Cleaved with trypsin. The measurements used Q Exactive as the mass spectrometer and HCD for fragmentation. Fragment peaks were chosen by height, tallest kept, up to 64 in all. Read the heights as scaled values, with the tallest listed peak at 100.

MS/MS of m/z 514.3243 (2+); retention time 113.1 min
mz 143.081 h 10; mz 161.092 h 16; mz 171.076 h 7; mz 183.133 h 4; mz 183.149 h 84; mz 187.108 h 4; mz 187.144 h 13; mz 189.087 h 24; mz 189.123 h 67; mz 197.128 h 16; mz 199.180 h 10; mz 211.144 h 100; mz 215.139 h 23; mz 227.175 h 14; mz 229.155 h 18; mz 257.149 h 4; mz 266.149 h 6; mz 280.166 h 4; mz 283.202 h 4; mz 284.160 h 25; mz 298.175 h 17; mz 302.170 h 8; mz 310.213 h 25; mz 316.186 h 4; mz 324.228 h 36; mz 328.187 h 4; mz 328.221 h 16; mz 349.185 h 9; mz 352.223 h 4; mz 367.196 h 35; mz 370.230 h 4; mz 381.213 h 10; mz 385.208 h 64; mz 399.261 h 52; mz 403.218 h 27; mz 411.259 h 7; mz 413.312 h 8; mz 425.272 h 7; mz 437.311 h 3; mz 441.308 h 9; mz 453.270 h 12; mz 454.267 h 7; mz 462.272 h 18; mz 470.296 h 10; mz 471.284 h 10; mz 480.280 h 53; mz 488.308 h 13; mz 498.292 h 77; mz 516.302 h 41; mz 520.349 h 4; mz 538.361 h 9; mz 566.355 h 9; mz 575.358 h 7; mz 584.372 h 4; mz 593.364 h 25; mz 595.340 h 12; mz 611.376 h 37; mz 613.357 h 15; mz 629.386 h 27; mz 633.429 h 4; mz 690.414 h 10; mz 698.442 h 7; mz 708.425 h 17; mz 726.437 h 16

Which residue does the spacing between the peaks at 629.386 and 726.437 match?
Gap of 97.051 observed, consistent with residue mass 97.053 for proline (P).

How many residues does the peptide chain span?
It contains 10 residues.

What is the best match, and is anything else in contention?
STLTLIPLLG
ID confidence: 0.99
Other candidates: -

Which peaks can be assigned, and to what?
a2 at 161.092 | b2-H2O at 171.076 | int IP-CO at 183.149 | int TL-CO at 187.144 | b2 at 189.087 | y2 at 189.123 | int TL-H2O at 197.128 | int LI-CO at 199.180 | int IP at 211.144 | int TL at 215.139 | int LI at 227.175 | b3-H2O at 284.160 | int TLT-H2O at 298.175 | b3 at 302.170 | int LTL-H2O at 310.213 | int TLT at 316.186 | int LIP at 324.228 | int LTL at 328.221 | b4-H2O at 385.208 | y4 at 399.261 | b4 at 403.218 | int TLIP at 425.272 | int LIPL at 437.311 | int LTLI at 441.308 | a5 at 488.308 | b5-H2O at 498.292 | b5 at 516.302 | b6-H2O at 611.376 | b6 at 629.386 | a7 at 698.442 | b7-H2O at 708.425 | b7 at 726.437